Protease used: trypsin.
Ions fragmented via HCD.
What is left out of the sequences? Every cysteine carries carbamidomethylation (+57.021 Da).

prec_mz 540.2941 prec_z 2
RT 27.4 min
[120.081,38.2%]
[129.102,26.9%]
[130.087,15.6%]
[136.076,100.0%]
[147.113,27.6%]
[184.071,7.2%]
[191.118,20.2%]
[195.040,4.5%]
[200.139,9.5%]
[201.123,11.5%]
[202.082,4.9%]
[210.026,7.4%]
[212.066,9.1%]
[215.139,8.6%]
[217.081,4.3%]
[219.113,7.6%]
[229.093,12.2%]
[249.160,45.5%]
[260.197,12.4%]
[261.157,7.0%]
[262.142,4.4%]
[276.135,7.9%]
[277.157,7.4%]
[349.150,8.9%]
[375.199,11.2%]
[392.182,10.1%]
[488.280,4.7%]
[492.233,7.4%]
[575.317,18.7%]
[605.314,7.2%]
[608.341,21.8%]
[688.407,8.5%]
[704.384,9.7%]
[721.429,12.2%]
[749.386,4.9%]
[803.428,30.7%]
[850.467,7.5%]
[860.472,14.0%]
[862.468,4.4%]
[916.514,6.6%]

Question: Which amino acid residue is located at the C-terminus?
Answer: Lysine [K].

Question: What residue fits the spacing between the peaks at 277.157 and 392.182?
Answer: Gap of 115.025 observed, consistent with residue mass 115.027 for aspartate (D).

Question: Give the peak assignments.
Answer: 129.102: y1-H2O, 130.087: y1-NH3, 136.076: imm. Y, 147.113: y1, 201.123: internal IS, 229.093: internal NN, 249.160: a2, 261.157: y2, 277.157: b2, 375.199: y3, 392.182: b3, 488.280: y4, 575.317: y5, 688.407: y6, 803.428: y7, 916.514: y8

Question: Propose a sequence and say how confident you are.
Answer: YLDISLNNK, secure

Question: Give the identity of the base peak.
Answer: The m/z 136.076 peak is imm. Y, meaning the immonium ion of tyrosine.

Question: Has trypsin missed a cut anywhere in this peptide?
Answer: None were missed.

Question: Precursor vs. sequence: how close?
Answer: The error is +7.2 ppm relative to the theoretical m/z of 540.2902.

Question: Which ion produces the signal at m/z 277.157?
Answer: The ion b2 accounts for m/z 277.157: the first 2 residues (YL), charge 1+.